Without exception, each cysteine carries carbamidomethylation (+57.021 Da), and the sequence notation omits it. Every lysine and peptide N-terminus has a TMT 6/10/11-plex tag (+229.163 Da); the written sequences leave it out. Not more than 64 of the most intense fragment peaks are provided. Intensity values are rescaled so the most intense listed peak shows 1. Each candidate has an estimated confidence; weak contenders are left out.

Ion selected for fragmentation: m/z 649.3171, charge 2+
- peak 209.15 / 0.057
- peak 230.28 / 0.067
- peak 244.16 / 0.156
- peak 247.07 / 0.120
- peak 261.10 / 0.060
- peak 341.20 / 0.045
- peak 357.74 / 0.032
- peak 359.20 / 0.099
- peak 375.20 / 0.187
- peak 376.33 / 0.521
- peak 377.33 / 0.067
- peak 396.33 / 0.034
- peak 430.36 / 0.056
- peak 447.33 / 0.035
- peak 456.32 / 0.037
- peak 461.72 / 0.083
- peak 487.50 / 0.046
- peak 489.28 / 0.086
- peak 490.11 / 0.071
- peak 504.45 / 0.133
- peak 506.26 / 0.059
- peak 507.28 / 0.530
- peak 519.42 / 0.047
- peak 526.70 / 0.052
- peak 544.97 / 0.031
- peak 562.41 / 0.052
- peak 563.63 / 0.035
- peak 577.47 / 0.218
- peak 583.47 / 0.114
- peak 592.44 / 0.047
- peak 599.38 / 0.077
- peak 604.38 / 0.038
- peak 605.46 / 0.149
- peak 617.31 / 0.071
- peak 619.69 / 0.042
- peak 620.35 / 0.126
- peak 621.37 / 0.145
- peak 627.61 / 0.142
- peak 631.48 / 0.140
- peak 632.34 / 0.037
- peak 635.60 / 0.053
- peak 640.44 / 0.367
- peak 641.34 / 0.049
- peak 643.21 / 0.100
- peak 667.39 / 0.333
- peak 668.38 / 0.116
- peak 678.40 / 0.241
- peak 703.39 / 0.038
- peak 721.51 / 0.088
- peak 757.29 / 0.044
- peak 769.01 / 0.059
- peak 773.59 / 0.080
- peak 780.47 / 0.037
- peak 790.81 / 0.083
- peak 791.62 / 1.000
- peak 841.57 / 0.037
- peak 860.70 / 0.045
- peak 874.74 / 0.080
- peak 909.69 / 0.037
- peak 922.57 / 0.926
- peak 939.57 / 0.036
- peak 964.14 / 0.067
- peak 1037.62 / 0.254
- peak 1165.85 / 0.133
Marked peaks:
ion	m/z
y2	261.10
y3	376.33
y4	507.28
y5	620.35
y6	721.51
y8	939.57
b2	430.36
b3	577.47
b4	678.40
b5	791.62
b6	922.57
b7	1037.62
b8	1165.85
y2-NH3	244.16
y4-H2O	489.28
y6-H2O	703.39
b5-H2O	773.59
b1 or y3-NH3	359.20
p-H2O++	640.44
y3 13C	377.33
Ranking:
- EAFTIMDQN - very strong, 99%
Elemental formula: C53[13C]4H89N12[15N]O19S
Monoisotopic mass: 1296.6223 Da
Error: -2.0 ppm
Explained intensity: 60%
Cleavages seen: 8 of 8
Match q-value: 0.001
Measured neutral mass: 1296.620 Da
Termini: one end was not made by the enzyme
Residues whose order the peaks leave open: none

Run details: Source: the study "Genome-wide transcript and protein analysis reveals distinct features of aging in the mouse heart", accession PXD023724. Source organism: Mus musculus. Cross-sectional aging study of hearts from genetically diverse Diversity Outbred mice at 6, 12 and 18 months of age, combining transcriptome and TMT proteome data to find age-related changes and genetic loci modulating them. Ten mice of mixed age and sex were labelled per TMT 10-plex batch, and each batch was fractionated. Experimental condition: strain: Diversity Outbred; material: heart; mixed in run: 10 mice of ages 6, 12 and 18 months, both sexes. For digestion, trypsin was used. Instrument = Orbitrap Fusion; fragmentation = CID. Fragment tolerance: 0.5 m/z.